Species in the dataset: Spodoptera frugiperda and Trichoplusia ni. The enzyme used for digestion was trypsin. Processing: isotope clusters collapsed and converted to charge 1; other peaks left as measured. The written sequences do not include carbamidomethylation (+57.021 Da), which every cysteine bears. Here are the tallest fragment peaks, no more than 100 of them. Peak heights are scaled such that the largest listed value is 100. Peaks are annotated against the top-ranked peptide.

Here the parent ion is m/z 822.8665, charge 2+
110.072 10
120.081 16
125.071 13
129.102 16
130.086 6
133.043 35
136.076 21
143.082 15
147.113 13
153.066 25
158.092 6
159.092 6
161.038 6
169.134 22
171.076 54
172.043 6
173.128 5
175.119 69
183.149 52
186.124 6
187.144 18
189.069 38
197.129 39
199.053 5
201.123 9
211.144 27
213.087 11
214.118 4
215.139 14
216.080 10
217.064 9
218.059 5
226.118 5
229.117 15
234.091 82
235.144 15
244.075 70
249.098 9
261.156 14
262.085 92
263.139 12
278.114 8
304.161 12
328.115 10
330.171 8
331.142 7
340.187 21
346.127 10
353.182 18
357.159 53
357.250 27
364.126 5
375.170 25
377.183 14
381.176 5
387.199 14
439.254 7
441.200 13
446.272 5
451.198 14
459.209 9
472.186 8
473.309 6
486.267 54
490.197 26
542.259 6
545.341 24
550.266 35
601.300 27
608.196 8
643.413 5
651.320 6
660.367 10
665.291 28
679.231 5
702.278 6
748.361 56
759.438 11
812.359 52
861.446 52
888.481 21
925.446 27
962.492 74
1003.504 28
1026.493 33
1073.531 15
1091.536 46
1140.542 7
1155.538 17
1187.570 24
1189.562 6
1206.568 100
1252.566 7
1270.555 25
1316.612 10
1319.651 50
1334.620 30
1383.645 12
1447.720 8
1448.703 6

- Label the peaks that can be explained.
  175.119 (y1 +R), 304.161 (y2 +E), 451.198 (y3 +M[Oxidation]), 550.266 (y4 +V), 665.291 (y5 +D), 812.359 (y6 +F), 925.446 (y7 +L), 1026.493 (y8 +T), 1155.538 (y9 +E), 1270.555 (y10 +D), 1383.645 (y11 +L), 262.085 (b2 +CT), 375.170 (b3 +L), 490.197 (b4 +D), 158.092 (y1-NH3), 387.199 (y3-CH4SO), 486.267 (y4-CH4SO), 748.361 (y6-CH4SO), 861.446 (y7-CH4SO), 962.492 (y8-CH4SO), 1091.536 (y9-CH4SO), 1206.568 (y10-CH4SO), 1319.651 (y11-CH4SO), 244.075 (b2-H2O), 357.159 (b3-H2O), 472.186 (b4-H2O), 702.278 (b6-H2O), 133.043 (a1), 234.091 (a2), 328.115 (int(DET-H2O)), 346.127 (int(DET)), 459.209 (int(TLDE)), 120.081 (F immonium)

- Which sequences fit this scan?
  CTLDETLFDVM[Oxidation]ER
Reliability: 0.99

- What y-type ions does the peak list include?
  y1, y2, y3, y4, y5, y6, y7, y8, y9, y10 and y11.

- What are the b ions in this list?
  b2, b3 and b4.

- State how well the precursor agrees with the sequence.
  The theoretical m/z is 822.8658, which gives an error of +0.8 ppm.